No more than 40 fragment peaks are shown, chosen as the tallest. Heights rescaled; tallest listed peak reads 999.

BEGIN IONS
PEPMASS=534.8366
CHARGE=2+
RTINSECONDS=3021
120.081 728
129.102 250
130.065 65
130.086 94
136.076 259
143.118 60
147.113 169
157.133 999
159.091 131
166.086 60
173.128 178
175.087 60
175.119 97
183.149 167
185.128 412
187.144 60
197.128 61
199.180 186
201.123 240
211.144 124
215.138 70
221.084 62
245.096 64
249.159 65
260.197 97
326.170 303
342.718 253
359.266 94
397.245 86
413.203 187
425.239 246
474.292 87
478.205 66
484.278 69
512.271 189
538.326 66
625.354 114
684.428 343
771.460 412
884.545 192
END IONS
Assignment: ALISPLDVIK - high
PTMs: none
Elemental formula: C50H89N11O14
Monoisotopic mass: 1067.6590 Da
Share of listed intensity explained: 66%
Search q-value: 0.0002
Protein match: Mitochondrial thiamine pyrophosphate carrier (Slc25a19, Q9DAM5)
Protein's organism: Mus musculus
Observed mass: 1067.659 Da
Stretches of unproven order: A1-L2, P5-L6
What each peak is:
157.133 → a2
771.460 → y7
185.128 → b2
684.428 → y6
326.170 → internal PLD
342.718 → y6^2
129.102 → y1-H2O
425.239 → internal PLDV
201.123 → internal IS
884.545 → y8
413.203 → internal SPLD
173.128 → internal IS-CO
147.113 → y1
183.149 → internal PL-CO
211.144 → internal PL
260.197 → y2
130.086 → y1-NH3
359.266 → y3
474.292 → y4
538.326 → internal PLDVI

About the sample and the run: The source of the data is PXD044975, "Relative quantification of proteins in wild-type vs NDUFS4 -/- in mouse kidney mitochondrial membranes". The sample was sourced from Mus musculus. Experimental condition: material: kidney mitochondrial membranes; genotype: Ndufs4 knockout (-/-); health: Leigh syndrome model; time: age 4-5 weeks. The protease used was trypsin. Note that the data were acquired on Q Exactive HF with HCD fragmentation.